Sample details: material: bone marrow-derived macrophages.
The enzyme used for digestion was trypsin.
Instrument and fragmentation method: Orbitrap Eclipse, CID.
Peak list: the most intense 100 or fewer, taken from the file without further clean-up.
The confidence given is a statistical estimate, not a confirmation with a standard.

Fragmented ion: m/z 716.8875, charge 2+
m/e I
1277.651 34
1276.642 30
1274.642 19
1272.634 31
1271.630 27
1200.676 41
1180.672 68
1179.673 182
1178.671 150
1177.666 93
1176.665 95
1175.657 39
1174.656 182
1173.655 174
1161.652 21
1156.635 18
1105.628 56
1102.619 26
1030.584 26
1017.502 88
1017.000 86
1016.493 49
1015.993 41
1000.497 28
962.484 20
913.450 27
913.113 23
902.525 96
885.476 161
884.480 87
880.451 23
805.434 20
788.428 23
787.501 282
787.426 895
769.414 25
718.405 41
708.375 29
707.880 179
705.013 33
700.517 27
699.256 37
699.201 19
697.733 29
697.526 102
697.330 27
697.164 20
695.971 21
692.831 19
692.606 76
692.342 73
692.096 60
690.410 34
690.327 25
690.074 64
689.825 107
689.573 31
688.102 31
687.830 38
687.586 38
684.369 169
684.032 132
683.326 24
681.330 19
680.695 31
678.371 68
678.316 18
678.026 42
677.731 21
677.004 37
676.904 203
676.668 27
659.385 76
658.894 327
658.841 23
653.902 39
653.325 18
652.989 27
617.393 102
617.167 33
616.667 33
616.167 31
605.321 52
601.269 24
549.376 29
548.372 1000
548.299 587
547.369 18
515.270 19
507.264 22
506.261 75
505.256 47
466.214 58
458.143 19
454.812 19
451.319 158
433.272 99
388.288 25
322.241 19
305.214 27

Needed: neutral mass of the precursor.
1431.760 Da, where the mass equals 2 times (m/z − 1.00728).

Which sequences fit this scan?
(tmtpro)-QDGLS(ph)PK(tmtpro) (prob. 99%)

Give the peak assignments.
451.319 y1
548.372 y2
885.476 y5
1000.497 y6
433.272 b1
548.299 b2
605.321 b3
617.393 y3-H3PO4
787.501 y5-H3PO4
902.525 y6-H3PO4
787.426 b5-H3PO4
884.480 b6-H3PO4
707.880 p-H2O++
305.214 whole tag
549.376 y2 isotope
788.428 b5-H3PO4 isotope

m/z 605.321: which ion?
It is b3 at m/z 605.321: the first 3 residues (QDG), charge 1+.

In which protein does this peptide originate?
SH3 and PX domain-containing protein 2B (Sh3pxd2b, A2AAY5), residues 713 to 719.

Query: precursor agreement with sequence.
Theoretical m/z = 716.8883, thus error = -1.1 ppm.

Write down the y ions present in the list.
y1, y2, y5 and y6.